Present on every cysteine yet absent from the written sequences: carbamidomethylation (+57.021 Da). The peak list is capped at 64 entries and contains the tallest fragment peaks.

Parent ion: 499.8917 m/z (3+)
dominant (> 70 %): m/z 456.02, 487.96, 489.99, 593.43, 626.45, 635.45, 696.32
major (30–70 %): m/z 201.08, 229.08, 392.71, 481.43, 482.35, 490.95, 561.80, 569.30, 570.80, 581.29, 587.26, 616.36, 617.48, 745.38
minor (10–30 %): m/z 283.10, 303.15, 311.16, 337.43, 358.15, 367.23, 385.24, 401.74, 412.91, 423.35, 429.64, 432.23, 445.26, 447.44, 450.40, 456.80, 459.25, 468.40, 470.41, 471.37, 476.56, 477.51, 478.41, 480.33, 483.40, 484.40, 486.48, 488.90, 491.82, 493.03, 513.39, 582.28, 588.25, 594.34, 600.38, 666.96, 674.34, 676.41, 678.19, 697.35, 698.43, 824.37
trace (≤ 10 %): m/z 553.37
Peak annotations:
a2	201.08
b2	229.08
b3	358.15
b7-H2O++	392.71
b7++	401.74
y7++	412.91
y3	423.35
y8++	456.02
b4	459.25
b9++	487.96
b5-H2O	569.30
y10++	570.80
y5	581.29
y5 isotope	582.28
b5	587.26
b5 isotope	588.25
y11++	635.45
b6	674.34
b12++	676.41
y6	696.32
y6 isotope	697.35
y7	824.37
Candidate: DLETQSQDGTFEK [very high, 99%]
Modifications: none; Chemical formula: C62H96N16O27; Precursor mass error: -6.5 ppm; Matched intensity: 42%; Bonds covered: 10 of 12; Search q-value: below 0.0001; Residues whose order the peaks leave open: D1-L2, F11-E12

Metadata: Protein cleavage by trypsin. The measurements were made on LTQ Orbitrap Velos. Fragment m/z values are accurate only to about 0.5.